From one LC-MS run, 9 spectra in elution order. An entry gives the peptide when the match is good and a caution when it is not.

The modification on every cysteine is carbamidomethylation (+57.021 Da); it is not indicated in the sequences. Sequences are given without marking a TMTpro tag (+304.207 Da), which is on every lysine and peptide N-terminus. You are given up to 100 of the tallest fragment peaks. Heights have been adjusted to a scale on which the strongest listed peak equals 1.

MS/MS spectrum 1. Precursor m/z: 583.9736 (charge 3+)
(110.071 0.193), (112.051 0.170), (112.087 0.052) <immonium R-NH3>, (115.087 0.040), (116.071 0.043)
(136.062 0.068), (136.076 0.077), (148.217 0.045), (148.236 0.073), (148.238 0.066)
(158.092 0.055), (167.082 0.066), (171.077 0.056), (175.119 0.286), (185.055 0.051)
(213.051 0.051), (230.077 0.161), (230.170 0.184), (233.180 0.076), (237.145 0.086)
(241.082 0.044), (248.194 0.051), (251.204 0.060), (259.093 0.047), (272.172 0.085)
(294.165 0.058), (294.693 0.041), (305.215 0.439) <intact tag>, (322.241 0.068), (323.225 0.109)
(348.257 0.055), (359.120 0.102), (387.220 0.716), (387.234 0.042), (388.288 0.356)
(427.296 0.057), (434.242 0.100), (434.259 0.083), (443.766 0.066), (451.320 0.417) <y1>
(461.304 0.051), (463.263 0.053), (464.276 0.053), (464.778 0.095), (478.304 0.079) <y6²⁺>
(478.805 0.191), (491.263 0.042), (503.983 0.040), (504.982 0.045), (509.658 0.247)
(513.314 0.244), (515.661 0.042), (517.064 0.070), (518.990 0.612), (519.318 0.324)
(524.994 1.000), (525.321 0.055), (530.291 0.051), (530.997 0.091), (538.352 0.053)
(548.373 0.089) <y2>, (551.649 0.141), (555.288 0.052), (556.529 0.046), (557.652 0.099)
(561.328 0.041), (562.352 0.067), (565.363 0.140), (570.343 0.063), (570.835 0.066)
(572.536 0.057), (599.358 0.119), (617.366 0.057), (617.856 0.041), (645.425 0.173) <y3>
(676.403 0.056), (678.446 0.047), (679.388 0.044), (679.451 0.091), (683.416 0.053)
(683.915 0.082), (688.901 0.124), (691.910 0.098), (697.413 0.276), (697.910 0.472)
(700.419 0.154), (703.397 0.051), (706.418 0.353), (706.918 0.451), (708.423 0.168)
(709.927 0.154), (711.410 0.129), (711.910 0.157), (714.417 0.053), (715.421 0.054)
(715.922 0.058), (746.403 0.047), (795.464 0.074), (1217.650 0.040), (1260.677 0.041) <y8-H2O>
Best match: S(ph)RS(ph)PGRPPK, probability 90%
Precursor mass error: +0.3 ppm
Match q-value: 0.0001
Measured neutral mass: 1748.899 Da

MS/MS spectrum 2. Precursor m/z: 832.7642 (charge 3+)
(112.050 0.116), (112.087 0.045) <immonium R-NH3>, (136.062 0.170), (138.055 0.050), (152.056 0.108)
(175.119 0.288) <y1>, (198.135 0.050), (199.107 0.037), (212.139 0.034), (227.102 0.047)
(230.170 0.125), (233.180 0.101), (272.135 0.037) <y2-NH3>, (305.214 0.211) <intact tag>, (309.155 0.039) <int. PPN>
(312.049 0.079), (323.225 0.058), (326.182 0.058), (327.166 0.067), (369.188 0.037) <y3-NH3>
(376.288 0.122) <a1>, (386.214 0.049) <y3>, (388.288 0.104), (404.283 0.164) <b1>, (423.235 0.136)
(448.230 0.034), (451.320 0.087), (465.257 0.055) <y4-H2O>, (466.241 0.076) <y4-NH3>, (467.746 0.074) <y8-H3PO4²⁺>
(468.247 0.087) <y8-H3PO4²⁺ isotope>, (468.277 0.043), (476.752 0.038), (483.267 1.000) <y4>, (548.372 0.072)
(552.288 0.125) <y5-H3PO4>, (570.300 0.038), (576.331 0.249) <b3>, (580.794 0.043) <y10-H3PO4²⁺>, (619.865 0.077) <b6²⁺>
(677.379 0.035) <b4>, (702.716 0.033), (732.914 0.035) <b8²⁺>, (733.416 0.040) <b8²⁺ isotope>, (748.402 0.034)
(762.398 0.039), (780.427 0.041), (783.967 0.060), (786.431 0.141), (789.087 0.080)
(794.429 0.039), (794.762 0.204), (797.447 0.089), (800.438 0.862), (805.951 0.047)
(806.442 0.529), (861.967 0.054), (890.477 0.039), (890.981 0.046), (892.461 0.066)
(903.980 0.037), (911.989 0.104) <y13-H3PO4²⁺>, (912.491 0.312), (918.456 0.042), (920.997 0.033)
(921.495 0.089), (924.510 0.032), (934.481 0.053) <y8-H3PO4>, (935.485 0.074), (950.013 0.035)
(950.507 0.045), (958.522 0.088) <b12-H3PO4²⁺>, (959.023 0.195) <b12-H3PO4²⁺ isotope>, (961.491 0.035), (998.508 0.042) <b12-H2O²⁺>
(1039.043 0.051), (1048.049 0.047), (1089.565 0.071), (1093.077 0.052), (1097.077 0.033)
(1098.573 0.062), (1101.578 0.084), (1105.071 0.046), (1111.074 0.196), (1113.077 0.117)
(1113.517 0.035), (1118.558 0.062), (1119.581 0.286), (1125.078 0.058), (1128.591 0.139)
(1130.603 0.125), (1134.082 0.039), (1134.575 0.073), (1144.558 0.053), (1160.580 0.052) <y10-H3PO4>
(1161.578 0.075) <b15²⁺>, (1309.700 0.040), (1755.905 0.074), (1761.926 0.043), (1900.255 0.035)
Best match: VGDTEKPEPERS(ph)PPNR, probability 99%
Precursor mass error: +1.6 ppm
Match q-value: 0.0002
Measured neutral mass: 2495.271 Da

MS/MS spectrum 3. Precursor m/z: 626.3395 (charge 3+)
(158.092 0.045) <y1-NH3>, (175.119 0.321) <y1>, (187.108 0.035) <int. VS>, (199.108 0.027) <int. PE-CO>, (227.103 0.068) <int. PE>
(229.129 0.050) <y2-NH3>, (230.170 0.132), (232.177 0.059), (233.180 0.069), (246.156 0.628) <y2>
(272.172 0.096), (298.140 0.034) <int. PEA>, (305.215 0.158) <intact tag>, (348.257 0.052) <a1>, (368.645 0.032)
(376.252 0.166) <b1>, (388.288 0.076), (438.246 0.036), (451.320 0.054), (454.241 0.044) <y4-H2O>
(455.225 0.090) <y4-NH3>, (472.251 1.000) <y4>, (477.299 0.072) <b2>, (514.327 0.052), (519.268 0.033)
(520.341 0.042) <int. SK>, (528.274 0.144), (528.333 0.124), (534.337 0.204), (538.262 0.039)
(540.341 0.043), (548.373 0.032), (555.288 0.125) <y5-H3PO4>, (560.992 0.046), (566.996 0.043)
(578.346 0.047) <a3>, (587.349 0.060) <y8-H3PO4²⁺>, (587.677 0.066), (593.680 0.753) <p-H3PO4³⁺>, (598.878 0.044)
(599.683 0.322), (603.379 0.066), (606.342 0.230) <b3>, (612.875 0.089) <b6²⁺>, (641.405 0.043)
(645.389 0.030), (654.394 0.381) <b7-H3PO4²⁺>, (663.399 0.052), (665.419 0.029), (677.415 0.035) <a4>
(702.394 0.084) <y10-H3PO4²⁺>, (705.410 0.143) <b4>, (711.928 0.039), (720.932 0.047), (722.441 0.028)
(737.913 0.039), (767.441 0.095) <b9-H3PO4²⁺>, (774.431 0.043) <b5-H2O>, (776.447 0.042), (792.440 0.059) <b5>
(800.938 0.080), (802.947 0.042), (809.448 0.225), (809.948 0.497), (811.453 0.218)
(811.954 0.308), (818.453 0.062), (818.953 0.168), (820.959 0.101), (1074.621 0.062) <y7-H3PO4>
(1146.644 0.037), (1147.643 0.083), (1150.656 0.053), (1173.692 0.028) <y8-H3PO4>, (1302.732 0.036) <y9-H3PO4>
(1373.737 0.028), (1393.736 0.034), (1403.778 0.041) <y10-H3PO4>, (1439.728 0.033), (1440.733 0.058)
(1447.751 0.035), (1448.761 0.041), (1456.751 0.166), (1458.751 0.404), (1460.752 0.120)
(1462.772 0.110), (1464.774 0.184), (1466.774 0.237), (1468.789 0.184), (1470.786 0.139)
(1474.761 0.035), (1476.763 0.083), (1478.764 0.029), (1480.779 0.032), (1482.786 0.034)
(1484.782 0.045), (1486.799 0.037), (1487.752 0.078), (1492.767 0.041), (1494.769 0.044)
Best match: ATEVSKT(ph)PEAR, probability 99%
Precursor mass error: +0.8 ppm
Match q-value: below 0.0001
Measured neutral mass: 1875.997 Da

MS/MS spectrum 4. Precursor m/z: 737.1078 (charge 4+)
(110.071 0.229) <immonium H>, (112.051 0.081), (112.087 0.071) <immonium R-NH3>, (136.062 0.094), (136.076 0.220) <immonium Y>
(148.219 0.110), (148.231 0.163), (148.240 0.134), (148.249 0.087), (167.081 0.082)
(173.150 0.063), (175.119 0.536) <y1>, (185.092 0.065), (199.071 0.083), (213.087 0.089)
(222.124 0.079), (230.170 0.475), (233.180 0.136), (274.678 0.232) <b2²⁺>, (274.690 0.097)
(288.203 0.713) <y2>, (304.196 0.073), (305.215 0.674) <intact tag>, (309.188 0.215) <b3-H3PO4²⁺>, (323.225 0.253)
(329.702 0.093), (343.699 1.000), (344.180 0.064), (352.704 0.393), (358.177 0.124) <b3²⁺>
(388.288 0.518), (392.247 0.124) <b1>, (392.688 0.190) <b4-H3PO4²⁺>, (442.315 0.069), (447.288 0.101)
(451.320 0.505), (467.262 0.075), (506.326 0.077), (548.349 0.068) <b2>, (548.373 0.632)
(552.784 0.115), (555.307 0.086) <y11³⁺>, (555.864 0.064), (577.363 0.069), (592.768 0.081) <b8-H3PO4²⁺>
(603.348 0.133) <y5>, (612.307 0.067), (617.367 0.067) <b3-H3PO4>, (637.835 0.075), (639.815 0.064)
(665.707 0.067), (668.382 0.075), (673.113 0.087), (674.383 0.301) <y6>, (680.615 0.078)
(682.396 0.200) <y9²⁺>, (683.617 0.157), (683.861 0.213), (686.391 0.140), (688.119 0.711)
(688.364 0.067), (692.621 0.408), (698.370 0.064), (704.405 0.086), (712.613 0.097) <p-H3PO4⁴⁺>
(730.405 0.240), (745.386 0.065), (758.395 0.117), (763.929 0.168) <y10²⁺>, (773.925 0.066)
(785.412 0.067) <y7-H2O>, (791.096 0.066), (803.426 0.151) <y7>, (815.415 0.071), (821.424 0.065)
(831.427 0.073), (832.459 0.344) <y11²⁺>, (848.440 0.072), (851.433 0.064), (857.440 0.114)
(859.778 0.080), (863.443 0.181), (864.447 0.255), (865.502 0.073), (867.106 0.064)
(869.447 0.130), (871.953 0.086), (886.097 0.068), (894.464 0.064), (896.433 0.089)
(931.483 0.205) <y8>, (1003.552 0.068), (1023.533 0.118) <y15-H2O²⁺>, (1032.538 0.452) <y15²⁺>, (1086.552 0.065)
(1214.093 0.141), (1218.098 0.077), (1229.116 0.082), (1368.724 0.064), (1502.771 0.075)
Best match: SRS(ph)S(ph)PSTDHYKQEASVELR, probability 50%; alternatively SRS(ph)SPS(ph)TDHYKQEASVELR, probability 25%; alternatively SRS(ph)SPST(ph)DHYKQEASVELR, probability 20%
Too few site-determining ions to place the modification firmly.
Measured neutral mass: 2944.402 Da

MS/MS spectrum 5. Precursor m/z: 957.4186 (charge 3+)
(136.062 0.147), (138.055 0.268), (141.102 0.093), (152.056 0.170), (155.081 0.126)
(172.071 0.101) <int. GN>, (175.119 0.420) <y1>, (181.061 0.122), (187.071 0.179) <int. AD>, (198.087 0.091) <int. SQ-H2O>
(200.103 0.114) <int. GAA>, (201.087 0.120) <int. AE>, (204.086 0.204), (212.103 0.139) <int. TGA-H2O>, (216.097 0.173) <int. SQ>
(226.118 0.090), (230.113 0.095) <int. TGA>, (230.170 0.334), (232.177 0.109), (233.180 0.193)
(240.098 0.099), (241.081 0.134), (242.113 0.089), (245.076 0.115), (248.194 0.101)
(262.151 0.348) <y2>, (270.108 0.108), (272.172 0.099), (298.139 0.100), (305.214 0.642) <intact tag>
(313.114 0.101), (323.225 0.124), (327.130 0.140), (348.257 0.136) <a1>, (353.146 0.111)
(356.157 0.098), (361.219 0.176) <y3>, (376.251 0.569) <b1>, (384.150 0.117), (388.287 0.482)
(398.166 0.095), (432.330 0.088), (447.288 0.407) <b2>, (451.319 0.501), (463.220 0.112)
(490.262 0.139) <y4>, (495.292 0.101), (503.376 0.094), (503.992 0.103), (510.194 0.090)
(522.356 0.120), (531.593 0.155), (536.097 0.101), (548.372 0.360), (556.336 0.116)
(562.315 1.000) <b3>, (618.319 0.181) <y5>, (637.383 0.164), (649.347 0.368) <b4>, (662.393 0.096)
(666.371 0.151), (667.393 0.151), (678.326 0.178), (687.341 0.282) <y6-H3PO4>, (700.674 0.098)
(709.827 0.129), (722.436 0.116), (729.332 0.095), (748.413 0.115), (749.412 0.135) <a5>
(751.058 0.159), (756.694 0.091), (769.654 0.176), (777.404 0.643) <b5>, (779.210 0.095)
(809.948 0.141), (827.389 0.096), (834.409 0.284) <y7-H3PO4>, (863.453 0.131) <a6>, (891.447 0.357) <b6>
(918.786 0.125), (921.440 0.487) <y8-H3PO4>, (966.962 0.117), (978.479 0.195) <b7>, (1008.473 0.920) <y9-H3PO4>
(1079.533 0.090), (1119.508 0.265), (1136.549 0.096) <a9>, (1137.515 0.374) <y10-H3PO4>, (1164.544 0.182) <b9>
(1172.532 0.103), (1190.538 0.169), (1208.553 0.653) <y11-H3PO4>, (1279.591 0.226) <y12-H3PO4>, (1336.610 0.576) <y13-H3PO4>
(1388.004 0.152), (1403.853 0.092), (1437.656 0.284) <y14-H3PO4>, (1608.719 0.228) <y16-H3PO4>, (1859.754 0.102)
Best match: AADSQNSGEGNTGAAESSFS(ph)QEVSR, probability 99%
Precursor mass error: +0.5 ppm
Measured neutral mass: 2869.234 Da

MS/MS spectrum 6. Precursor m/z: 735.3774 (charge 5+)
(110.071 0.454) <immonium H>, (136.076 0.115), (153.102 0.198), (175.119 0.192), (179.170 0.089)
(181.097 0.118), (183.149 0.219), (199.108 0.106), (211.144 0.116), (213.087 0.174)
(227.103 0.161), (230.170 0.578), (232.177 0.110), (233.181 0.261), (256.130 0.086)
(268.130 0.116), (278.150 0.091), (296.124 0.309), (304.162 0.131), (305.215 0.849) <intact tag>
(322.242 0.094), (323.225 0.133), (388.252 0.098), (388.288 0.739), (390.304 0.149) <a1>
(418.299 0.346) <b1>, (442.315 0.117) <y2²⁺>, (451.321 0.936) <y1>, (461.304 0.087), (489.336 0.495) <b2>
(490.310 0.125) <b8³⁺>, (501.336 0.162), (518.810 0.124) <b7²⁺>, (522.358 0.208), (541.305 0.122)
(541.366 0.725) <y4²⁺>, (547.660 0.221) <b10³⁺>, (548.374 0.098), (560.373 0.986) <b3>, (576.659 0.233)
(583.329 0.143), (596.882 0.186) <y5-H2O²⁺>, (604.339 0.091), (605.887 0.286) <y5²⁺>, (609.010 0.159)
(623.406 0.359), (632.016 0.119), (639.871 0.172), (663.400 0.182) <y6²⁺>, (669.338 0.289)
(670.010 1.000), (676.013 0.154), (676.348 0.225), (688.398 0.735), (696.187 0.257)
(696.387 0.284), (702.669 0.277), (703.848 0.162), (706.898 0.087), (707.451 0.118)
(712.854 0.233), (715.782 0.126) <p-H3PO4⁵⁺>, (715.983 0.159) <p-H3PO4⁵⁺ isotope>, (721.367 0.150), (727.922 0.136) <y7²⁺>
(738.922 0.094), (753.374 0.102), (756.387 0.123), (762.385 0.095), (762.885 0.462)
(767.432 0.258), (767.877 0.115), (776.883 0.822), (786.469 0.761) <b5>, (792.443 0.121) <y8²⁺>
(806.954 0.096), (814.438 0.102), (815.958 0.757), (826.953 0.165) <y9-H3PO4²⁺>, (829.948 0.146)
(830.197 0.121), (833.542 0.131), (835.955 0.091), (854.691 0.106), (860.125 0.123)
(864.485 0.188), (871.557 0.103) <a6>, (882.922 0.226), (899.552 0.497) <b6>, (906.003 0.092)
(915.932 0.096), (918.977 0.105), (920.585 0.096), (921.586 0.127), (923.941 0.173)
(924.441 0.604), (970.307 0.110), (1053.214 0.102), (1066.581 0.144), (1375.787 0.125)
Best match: IAAPELHKGDS(ph)DS(ph)EEDEPTKK, probability 99%
Precursor mass error: +0.7 ppm
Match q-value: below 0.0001
Measured neutral mass: 3671.851 Da

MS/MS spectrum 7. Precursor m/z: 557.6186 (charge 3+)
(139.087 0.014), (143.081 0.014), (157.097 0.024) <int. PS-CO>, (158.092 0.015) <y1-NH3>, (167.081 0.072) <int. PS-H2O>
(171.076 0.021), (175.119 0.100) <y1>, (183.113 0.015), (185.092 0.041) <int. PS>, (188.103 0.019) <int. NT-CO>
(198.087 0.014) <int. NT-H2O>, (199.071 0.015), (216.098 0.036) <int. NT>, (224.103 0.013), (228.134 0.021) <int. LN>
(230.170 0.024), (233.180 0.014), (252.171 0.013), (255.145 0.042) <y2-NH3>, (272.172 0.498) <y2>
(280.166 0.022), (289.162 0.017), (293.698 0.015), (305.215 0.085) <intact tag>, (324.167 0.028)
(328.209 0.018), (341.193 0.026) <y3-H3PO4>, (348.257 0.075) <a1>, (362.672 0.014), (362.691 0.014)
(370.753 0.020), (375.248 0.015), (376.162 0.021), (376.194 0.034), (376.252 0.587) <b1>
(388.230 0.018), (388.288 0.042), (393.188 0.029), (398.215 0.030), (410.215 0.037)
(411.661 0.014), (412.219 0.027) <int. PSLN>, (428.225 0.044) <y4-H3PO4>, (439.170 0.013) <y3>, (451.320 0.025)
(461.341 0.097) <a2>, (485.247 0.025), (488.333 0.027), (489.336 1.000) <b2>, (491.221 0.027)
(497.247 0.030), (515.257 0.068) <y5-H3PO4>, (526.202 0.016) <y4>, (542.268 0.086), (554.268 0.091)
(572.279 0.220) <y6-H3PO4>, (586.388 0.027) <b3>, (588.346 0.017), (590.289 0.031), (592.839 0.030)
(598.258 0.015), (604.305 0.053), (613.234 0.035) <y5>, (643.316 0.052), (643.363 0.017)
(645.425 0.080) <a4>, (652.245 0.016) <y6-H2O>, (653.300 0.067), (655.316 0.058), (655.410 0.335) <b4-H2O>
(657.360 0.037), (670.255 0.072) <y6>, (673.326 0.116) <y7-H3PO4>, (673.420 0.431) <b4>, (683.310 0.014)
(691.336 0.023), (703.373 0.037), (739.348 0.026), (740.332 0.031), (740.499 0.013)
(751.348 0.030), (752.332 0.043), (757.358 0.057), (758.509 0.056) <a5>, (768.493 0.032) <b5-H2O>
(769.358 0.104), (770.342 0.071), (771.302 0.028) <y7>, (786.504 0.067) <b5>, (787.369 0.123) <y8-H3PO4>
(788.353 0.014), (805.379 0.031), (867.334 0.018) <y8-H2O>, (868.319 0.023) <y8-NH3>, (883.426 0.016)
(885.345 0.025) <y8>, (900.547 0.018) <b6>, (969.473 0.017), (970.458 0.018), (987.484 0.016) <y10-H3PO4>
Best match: ALPSLNTGSSS(ph)PR, probability 99%
Precursor mass error: -1.3 ppm
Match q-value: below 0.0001
Measured neutral mass: 1669.834 Da

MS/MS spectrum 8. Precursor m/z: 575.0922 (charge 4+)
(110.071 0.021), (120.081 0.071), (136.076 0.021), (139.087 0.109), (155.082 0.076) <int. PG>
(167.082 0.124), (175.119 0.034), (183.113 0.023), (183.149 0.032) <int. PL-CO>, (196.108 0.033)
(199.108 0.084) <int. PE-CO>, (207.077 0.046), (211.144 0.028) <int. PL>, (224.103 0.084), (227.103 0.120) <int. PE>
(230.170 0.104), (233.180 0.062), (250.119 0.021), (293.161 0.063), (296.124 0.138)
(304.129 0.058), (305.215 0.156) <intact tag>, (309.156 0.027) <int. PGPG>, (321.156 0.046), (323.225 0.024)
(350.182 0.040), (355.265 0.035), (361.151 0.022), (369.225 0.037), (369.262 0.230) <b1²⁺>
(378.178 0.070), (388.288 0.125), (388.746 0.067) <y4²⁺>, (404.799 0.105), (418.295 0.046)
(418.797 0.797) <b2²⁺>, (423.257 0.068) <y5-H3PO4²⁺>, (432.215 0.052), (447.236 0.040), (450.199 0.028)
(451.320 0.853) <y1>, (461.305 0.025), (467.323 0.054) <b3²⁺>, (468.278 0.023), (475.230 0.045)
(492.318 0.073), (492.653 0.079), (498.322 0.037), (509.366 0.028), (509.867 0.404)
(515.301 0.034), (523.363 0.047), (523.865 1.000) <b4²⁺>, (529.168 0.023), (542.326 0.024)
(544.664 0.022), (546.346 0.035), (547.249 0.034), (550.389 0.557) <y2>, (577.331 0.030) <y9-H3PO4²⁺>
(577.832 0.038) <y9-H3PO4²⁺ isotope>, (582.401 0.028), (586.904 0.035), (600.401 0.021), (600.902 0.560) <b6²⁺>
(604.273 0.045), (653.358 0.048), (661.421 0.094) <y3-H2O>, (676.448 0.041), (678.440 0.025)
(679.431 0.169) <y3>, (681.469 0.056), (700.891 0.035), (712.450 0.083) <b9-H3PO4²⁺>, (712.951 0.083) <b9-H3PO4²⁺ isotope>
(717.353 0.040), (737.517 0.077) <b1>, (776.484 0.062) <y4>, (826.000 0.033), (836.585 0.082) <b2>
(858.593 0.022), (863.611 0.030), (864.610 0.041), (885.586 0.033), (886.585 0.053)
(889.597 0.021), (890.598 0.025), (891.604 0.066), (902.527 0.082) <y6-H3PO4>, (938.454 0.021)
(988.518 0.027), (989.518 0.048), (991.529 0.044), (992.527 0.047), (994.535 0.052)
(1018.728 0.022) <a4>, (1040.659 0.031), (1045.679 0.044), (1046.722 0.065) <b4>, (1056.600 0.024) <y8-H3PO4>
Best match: KVPLPGPGS(ph)PEVK, probability 99%
Precursor mass error: +0.8 ppm
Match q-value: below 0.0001
Measured neutral mass: 2296.340 Da

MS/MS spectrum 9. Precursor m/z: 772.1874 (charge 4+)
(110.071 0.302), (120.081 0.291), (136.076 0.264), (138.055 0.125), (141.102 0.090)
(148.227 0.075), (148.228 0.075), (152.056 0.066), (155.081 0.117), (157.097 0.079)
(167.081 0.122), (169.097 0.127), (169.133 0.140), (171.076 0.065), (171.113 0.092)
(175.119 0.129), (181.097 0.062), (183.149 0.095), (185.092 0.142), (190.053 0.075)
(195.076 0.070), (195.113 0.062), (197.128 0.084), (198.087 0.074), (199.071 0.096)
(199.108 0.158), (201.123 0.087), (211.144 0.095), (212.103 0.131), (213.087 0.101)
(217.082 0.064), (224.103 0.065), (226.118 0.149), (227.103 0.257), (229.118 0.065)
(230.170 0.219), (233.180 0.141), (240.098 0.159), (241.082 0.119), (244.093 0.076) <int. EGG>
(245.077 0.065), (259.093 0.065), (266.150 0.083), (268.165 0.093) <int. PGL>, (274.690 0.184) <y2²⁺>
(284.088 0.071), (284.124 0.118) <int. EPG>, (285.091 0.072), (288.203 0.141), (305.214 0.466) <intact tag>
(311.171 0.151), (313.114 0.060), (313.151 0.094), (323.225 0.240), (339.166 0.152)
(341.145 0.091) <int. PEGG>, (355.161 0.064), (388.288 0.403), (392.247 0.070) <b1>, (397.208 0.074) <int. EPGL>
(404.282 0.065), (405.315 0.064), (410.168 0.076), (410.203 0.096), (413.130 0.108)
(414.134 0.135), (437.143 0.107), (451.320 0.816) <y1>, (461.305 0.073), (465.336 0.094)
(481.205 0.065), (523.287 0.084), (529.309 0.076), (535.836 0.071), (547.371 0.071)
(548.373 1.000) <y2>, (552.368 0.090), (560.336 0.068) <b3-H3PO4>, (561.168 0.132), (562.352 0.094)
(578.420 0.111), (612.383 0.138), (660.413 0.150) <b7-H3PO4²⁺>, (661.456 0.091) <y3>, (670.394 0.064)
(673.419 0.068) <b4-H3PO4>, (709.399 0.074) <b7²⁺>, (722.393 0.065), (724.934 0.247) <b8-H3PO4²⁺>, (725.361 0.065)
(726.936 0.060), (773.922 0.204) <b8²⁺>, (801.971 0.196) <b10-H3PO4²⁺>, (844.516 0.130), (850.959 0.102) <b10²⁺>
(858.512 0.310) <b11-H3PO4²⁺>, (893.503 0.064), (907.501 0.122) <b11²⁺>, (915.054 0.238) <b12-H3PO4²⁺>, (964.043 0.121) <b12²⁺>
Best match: SVS(ph)LVKDEPGLLPEGGSALPK, probability 95%
Precursor mass error: -2.9 ppm
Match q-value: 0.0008
Measured neutral mass: 3084.720 Da

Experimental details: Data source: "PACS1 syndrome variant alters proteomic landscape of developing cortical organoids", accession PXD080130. The sample material stems from Homo sapiens. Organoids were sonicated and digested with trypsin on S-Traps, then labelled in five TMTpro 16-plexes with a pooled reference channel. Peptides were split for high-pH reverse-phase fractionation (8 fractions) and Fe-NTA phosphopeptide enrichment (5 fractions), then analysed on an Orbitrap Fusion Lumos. Conditions of this sample: material: cortical organoids. Proteolysis was carried out with trypsin. The instrument was Orbitrap Fusion Lumos, and the fragmentation method was HCD.